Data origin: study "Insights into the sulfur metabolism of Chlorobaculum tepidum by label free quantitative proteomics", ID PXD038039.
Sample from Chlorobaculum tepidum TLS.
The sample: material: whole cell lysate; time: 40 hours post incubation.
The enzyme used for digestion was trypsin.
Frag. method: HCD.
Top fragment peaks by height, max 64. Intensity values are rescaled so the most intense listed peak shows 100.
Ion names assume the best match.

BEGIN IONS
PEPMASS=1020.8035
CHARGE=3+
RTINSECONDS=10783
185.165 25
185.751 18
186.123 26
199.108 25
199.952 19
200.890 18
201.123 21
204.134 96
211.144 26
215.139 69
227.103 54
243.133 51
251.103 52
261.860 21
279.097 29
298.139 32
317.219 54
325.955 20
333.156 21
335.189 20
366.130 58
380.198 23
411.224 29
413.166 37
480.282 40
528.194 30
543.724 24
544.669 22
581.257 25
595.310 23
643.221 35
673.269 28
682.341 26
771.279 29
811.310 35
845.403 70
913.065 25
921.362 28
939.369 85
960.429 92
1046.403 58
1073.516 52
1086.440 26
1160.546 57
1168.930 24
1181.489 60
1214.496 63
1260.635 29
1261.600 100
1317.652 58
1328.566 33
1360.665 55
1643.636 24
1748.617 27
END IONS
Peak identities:
204.134 → y2
317.219 → y3
480.282 → y4
595.310 → y5
682.341 → y6
845.403 → y7
960.429 → y8
1073.516 → y9
1160.546 → y10
1261.600 → y11
1360.665 → y12
243.133 → b2
411.224 → b4
1181.489 → b12
1328.566 → b13
186.123 → y2-H2O
215.139 → a2
199.108 → PE-CO internal
201.123 → VT internal
211.144 → IP internal
227.103 → PE internal
251.103 → YS internal
279.097 → DY internal
298.139 → APE internal
333.156 → GFQ internal
366.130 → DYS internal
413.166 → PEAD internal
528.194 → PEADD internal
581.257 → PAPEAD internal
643.221 → PEADDD internal
Top candidate: EIPAPEADDDAGFQMLVTSLDYSDYIGK (0.99)
Formula: C135H202N30O49S
Mass error: -2.3 ppm
Explained intensity: 65%
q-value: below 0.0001
Protein: Large ribosomal subunit assembly factor BipA (typA, Q8KCJ5)
Protein's organism: Chlorobaculum tepidum
Order not shown by the fragments: E1-I2, P3-A4, P5-G12, Q14-L16, G27-K28